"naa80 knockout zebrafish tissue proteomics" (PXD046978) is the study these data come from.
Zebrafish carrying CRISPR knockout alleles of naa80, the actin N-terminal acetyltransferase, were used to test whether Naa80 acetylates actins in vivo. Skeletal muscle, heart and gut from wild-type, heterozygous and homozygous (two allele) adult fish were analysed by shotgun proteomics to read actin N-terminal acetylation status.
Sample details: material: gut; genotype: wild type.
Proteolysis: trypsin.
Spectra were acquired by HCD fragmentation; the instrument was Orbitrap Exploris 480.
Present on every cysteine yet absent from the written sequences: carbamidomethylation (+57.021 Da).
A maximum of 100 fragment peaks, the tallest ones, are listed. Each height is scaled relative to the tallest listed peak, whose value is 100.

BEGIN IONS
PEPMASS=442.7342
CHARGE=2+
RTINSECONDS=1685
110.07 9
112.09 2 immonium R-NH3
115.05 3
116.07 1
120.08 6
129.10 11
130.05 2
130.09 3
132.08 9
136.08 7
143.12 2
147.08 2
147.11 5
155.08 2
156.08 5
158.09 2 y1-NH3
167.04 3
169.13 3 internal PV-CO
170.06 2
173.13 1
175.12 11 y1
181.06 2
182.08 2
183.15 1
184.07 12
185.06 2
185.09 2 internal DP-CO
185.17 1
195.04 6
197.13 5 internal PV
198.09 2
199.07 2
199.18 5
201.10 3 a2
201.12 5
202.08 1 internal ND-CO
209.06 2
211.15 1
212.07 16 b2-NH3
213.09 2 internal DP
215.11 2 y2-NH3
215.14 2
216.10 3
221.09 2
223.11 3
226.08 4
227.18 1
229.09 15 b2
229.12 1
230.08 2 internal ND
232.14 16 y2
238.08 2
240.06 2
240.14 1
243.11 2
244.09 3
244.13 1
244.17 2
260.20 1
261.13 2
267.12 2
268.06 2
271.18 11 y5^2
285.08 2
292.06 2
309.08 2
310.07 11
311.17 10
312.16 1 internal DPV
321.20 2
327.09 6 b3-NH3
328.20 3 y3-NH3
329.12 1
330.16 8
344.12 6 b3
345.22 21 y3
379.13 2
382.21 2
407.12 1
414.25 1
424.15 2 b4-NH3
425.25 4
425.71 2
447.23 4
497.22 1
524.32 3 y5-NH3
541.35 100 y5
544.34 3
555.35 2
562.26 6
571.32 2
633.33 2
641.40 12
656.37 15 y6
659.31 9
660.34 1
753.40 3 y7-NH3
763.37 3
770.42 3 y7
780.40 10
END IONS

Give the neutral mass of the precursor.
Applying (m/z − 1.00728) × 2 yields 883.454 Da.

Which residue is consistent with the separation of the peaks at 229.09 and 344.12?
Subtraction gives 115.03, which matches the residue mass of aspartate (D) (115.03).

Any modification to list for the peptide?
No modification to report.

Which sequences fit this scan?
NNDPVIGR
Probability: 99%

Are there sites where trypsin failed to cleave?
Count: 0.

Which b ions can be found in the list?
b2 and b3.

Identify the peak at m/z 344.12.
The peak at m/z 344.12 comes from b3, that is, the first 3 residues (NND), charge 1+.

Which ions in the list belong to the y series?
y1, y2, y3, y5, y6 and y7.